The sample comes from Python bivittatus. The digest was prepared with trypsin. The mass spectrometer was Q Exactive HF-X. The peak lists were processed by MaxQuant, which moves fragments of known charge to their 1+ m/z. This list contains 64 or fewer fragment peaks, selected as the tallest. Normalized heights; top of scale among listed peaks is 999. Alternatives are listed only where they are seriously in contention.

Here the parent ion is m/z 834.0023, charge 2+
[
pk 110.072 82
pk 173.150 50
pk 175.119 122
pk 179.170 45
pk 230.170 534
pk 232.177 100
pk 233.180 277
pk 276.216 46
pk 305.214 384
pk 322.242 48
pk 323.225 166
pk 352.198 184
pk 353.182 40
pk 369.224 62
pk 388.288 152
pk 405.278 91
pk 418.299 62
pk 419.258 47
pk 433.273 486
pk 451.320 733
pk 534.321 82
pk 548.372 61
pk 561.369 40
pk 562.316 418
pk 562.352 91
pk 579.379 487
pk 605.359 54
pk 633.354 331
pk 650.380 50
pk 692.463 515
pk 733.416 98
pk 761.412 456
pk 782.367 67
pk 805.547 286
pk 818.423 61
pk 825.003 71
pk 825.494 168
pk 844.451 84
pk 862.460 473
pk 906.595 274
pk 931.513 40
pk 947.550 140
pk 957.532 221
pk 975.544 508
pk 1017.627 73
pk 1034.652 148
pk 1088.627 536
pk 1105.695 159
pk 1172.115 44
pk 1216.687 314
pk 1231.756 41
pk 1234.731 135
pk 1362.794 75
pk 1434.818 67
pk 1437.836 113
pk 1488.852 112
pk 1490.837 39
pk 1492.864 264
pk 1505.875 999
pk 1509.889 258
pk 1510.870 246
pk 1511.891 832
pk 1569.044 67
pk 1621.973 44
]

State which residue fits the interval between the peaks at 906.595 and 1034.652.
They sit 128.057 apart, and that matches glutamine (Q) (residue mass 128.059).

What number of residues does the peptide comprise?
9 residues in total.

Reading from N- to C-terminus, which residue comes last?
K, lysine.

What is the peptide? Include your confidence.
(tmtpro)-QEAQTLLQK(tmtpro)
Confidence: very high, 99%

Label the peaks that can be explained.
y1 at 451.320, y2 at 579.379, y3 at 692.463, y4 at 805.547, y5 at 906.595, y6 at 1034.652, y7 at 1105.695, y8 at 1234.731, b1 at 433.273, b2 at 562.316, b3 at 633.354, b4 at 761.412, b5 at 862.460, b6 at 975.544, b7 at 1088.627, b8 at 1216.687, y2-H2O at 561.369, y2-NH3 at 562.352, y6-NH3 at 1017.627, b5-H2O at 844.451, b6-H2O at 957.532, a1 at 405.278, a2 at 534.321, a3 at 605.359, a4 at 733.416, a6 at 947.550, parent-H2O(2+) at 825.003, parent-NH3(2+) at 825.494, intact tag at 305.214

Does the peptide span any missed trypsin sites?
None were missed.

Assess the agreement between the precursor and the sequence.
Since the calculated m/z is 834.0028, the error works out to -0.6 ppm.